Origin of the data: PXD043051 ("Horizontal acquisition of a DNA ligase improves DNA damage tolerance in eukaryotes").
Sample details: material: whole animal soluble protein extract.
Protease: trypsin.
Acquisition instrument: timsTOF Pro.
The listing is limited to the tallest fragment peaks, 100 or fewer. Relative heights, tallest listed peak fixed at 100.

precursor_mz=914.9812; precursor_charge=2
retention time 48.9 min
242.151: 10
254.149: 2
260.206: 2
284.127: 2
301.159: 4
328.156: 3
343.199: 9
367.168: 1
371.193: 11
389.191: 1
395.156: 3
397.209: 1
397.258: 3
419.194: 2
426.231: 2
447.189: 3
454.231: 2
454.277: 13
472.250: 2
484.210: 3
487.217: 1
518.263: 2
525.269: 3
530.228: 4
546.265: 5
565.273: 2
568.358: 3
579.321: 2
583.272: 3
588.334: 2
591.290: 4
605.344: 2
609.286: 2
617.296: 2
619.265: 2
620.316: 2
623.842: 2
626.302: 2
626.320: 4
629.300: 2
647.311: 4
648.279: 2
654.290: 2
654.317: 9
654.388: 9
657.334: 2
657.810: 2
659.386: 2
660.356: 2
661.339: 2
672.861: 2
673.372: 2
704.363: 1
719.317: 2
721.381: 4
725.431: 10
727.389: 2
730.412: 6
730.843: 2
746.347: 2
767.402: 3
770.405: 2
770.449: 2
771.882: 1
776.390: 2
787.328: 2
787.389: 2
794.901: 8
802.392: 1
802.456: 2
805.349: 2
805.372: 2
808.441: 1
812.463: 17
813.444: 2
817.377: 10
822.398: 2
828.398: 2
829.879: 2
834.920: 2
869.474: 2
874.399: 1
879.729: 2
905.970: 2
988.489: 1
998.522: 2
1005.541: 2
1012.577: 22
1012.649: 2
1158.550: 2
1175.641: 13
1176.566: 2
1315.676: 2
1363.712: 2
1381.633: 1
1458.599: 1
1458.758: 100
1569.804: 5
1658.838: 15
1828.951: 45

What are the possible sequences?
AVAEPDAYVTSASIGHLK
Match confidence: 99%
Also possible: none

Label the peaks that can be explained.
{"y3+": 397.258, "y4+": 454.277, "y6+": 654.388, "y7+": 725.431, "y8+": 812.463, "y10+": 1012.577, "y11+": 1175.641, "y12++": 623.842, "y14+": 1458.758, "y16+": 1658.838, "b3+": 242.151, "b4+": 371.193, "b6+": 583.272, "b7+": 654.317, "b8+": 817.377, "y11-H2O++": 579.321, "y15-H2O+": 1569.804, "a4+": 343.199, "precursor-H2O++": 905.970, "precursor+": 1828.951, "internal VAEP": 397.209, "internal PDAY": 447.189}

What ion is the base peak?
m/z 1458.758 represents y14+, namely the last 14 residues (PDAYVTSASIGHLK), charge 1+.

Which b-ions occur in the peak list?
b3, b4, b6, b7 and b8.